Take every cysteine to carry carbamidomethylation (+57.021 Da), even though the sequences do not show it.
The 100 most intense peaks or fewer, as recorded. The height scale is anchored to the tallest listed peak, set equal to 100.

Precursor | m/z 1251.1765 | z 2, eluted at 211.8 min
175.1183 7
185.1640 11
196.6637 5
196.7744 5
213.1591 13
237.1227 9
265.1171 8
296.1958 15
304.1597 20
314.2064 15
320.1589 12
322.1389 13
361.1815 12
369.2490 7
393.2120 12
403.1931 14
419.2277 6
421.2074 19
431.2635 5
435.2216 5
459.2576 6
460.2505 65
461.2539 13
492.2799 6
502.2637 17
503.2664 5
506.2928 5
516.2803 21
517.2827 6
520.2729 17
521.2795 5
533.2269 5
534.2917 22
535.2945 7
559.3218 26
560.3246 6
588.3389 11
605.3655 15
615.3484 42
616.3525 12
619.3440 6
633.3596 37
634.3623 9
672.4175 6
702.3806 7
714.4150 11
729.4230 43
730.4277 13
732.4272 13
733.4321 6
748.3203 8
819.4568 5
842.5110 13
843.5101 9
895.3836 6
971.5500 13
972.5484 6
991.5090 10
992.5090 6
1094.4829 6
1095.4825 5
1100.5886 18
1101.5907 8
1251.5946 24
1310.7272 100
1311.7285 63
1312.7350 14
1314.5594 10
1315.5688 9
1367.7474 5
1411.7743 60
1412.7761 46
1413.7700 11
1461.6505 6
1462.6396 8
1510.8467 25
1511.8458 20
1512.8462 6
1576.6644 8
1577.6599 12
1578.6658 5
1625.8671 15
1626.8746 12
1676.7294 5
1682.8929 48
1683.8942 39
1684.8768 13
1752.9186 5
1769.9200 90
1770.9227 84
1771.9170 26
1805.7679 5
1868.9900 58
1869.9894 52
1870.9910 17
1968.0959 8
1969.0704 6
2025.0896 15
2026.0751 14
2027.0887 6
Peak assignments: 304.1597 [y2] | 460.2505 [y4] | 559.3218 [y5] | 729.4230 [y7] | 842.5110 [y8] | 971.5500 [y9] | 1100.5886 [y10] | 1310.7272 [y12] | 1411.7743 [y13] | 1510.8467 [y14] | 1625.8671 [y15] | 1682.8929 [y16] | 1769.9200 [y17] | 1868.9900 [y18] | 2025.0896 [y20] | 213.1591 [b2] | 314.2064 [b3] | 534.2917 [b5] | 633.3596 [b6] | 732.4272 [b7] | 819.4568 [b8] | 991.5090 [b10] | 296.1958 [b3-18] | 459.2576 [b4-18] | 516.2803 [b5-18] | 615.3484 [b6-18] | 714.4150 [b7-18] | 185.1640 [a2] | 506.2928 [a5] | 605.3655 [a6] | 237.1227 [internal TY-28] | 265.1171 [internal TY] | 320.1589 [internal YGV] | 322.1389 [internal TYG] | 369.2490 [internal LVGV] | 419.2277 [internal YGVV] | 421.2074 [internal VTYG] | 461.2539 [y4 13C] | 517.2827 [b5-18 13C] | 535.2945 [b5 13C] | 560.3246 [y5 13C] | 616.3525 [b6-18 13C] | 634.3623 [b6 13C] | 730.4277 [y7 13C] | 733.4321 [b7 13C] | 843.5101 [y8 13C] | 972.5484 [y9 13C] | 992.5090 [b10 13C] | 1101.5907 [y10 13C] | 1311.7285 [y12 13C] | 1312.7350 [y12 13C2] | 1412.7761 [y13 13C] | 1413.7700 [y13 13C2] | 1511.8458 [y14 13C] | 1512.8462 [y14 13C2] | 1626.8746 [y15 13C] | 1683.8942 [y16 13C] | 1770.9227 [y17 13C] | 1771.9170 [y17 13C2] | 1869.9894 [y18 13C] | 1870.9910 [y18 13C2]
Hits:
* LVTYGVVSGDVTPIEEIGLVGVRE (confident, 99%)
Modified residues: none | Molecular formula: C112H185N27O37 | Calculated mass: 2500.3425 Da | Matched intensity: 81% | Bond coverage: 18 of 23 | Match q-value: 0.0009 | Observed mass: 2500.338 Da | Specificity: one end was not made by the enzyme | Order not shown by the fragments: L1-V2, P13-I14, G18-L19, G21-V22, R23-E24

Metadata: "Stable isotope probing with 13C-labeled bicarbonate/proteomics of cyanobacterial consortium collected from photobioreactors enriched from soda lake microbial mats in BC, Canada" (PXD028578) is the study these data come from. Experimental condition: organism: cyanobacterial consortium (Candidatus Phormidium alkaliphilum with heterotrophic bacteria); material: cell pellet; treatment: 13C-bicarbonate (2% 13C); setting: stirred photobioreactor, 16:8 h light:dark. Cleavage enzyme: trypsin. Fragmentation was carried out by HCD, with Q Exactive as the instrument.